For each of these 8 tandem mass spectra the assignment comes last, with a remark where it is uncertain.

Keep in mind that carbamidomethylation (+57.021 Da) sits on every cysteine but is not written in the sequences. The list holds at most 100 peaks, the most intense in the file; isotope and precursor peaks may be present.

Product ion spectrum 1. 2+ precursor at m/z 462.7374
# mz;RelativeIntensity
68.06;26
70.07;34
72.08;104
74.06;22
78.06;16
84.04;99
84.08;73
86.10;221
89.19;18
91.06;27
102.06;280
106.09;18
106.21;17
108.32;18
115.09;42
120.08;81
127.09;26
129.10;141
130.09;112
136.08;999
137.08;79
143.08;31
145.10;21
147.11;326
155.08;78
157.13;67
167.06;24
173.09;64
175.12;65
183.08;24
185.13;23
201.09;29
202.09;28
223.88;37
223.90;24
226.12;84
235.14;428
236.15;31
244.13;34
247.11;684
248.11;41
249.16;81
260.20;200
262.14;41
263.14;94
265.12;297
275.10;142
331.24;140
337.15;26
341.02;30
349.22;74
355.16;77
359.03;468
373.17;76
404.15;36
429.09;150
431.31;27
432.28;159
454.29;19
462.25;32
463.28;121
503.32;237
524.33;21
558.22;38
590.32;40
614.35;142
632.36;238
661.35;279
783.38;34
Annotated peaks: 147.11 y(1) +K; 260.20 y(2) +I; 331.24 y(3) +A; 432.28 y(4) +T; 503.32 y(5) +A; 632.36 y(6) +E; 129.10 y(1)-H2O; 130.09 y(1)-NH3; 614.35 y(6)-H2O; 275.10 b(2)-H2O; 404.15 b(3)-H2O; 102.06 a(1); 265.12 a(2); 145.10 int(AT-CO); 155.08 int(AT-H2O); 157.13 int(AI-CO); 173.09 int(AT); 183.08 int(EA-H2O); 185.13 int(AI); 201.09 int(EA); 226.12 int(ATA-H2O); 244.13 int(ATA); 373.17 int(EATA); 74.06 T immonium; 84.04 E-H2O immonium; 84.08 K-NH3 immonium; 86.10 L/I immonium; 136.08 Y immonium; 137.08 Y immonium M+1
Top hit: EYEATAIK [strong, 95%]
Chemical formula: C41H65N9O15
Precursor error: +0.3 ppm
Organism: Verticillium dahliae
Order not fixed by the main ion series: E1-Y2

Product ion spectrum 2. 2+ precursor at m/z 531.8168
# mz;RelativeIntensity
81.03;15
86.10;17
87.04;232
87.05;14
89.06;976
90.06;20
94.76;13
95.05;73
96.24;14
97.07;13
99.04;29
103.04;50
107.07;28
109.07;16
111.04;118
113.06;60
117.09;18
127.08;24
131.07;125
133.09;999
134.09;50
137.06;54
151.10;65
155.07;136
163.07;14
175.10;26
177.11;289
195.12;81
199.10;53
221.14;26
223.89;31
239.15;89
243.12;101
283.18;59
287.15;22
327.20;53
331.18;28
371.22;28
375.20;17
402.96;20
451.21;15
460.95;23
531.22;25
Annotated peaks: no assignments
Top hit: not identified

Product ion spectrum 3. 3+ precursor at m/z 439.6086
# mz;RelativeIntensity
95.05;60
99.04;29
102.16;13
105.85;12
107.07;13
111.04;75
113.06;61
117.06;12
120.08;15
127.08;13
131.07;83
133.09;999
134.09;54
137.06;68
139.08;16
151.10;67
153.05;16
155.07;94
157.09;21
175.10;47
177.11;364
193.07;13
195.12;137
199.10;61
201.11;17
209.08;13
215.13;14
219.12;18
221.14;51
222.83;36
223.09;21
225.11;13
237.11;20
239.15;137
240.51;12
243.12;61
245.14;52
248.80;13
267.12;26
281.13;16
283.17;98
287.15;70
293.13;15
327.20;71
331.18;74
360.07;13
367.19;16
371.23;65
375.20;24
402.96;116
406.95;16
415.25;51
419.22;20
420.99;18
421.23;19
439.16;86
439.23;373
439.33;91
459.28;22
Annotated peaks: no assignments
Top hit: no peptide assigned

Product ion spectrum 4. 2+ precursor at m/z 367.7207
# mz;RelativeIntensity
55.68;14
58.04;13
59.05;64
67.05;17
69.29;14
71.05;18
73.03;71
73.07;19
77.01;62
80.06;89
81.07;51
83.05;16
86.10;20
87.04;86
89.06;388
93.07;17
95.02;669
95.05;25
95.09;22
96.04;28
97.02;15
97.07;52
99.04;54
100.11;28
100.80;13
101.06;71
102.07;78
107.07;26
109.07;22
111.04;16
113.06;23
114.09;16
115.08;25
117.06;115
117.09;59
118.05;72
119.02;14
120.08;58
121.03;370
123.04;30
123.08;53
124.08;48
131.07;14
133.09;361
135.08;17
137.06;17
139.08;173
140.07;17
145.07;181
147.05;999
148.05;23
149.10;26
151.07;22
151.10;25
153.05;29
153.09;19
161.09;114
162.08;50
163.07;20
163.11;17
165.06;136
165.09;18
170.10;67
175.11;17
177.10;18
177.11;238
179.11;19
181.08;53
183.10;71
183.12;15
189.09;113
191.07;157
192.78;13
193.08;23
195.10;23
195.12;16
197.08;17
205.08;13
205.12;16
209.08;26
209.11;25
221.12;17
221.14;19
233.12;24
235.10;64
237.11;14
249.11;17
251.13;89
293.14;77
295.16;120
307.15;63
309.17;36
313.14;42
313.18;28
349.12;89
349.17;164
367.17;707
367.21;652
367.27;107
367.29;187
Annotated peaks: no assignments
Top hit: unassigned

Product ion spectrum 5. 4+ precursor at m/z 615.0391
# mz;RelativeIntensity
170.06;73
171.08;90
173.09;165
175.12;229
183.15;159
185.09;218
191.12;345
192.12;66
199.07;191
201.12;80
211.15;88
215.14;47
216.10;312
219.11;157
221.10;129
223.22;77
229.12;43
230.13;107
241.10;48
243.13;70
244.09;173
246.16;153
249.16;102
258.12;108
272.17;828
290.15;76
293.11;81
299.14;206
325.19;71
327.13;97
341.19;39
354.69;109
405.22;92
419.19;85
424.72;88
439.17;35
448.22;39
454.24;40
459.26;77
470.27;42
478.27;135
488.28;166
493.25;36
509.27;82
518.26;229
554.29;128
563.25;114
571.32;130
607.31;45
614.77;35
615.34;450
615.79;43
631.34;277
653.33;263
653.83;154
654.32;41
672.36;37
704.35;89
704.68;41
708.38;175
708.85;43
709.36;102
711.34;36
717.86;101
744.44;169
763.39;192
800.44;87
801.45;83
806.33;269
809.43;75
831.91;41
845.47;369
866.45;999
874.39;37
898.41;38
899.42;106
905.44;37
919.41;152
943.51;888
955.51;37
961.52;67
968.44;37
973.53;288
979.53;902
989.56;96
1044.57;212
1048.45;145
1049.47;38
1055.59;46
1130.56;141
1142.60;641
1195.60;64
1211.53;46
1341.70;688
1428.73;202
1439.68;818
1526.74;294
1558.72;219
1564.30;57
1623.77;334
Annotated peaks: no assignments
Top hit: no reliable match

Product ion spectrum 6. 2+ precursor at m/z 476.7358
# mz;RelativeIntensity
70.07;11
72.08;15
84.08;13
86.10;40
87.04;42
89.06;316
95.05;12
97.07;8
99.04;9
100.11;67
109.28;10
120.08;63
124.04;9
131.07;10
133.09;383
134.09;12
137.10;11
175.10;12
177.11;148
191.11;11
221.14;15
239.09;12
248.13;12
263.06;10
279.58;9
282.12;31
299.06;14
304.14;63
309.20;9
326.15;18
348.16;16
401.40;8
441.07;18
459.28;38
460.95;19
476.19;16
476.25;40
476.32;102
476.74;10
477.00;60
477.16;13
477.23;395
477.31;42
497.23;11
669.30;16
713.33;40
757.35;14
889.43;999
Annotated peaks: no assignments
Top hit: none found

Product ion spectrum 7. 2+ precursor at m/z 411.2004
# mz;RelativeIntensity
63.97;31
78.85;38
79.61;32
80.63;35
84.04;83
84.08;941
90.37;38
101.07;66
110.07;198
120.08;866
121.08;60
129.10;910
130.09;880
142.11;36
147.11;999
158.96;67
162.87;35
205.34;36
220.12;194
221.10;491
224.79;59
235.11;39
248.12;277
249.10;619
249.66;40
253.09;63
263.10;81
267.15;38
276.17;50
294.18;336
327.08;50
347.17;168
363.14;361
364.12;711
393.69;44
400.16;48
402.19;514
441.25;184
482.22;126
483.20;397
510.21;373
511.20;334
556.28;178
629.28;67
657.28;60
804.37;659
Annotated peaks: no assignments
Top hit: not identified

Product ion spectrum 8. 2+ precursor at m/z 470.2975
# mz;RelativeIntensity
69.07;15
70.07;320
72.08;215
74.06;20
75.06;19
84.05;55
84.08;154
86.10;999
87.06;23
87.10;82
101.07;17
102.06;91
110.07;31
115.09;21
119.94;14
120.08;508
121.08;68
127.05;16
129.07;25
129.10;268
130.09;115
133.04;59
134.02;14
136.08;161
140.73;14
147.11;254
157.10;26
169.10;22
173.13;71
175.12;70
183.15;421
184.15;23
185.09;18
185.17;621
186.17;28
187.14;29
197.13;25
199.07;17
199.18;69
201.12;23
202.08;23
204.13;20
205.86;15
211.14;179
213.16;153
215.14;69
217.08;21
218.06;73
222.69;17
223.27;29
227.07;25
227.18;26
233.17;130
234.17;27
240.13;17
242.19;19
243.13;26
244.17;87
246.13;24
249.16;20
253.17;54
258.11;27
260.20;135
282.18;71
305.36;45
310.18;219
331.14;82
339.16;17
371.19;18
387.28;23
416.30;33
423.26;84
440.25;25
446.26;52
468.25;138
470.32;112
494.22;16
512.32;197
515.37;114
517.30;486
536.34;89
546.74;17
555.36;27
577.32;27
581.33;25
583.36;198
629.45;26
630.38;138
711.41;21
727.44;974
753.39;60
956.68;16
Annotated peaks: 147.11 y(1) +K; 260.20 y(2) +L; 446.26 y(4) +GE; 517.30 y(5) +A; 630.38 y(6) +I; 727.44 y(7) +P; 213.16 b(2) +VI; 129.10 y(1)-H2O; 130.09 y(1)-NH3; 242.19 y(2)-H2O; 185.17 a(2); 101.07 int(AG-CO); 129.07 int(AG); 183.15 int(IP-CO); 211.14 int(IP); 215.14 int(EL-CO); 243.13 int(EL); 258.11 int(AGE); 282.18 int(PIA); 371.19 int(IAGE); 468.25 int(PIAGE); 581.33 int(PIAGEL); 70.07 P immonium; 72.08 V immonium; 84.05 E-H2O immonium; 84.08 K-NH3 immonium; 86.10 L/I immonium; 102.06 E immonium; 87.10 L/I immonium M+1; 184.15 int(IP-CO) M+1; 186.17 a(2) M+1
Top hit: VIPIAGELK [strong, 90%]
Chemical formula: C44H78N10O12
Precursor error: +0.4 ppm
Organism: Verticillium dahliae
Order not fixed by the main ion series: V1-I2, G6-E7

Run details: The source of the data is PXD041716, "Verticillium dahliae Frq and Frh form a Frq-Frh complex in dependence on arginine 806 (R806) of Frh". The specimen is from Verticillium dahliae JR2. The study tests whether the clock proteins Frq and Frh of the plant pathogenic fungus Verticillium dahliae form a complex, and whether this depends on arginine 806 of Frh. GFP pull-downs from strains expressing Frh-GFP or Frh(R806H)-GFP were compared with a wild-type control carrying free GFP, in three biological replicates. Enzyme used for proteolysis: trypsin. The mass spectrometer used for acquisition was Q Exactive HF. Fragment peaks have been charge-reduced to 1+ wherever their charge could be determined.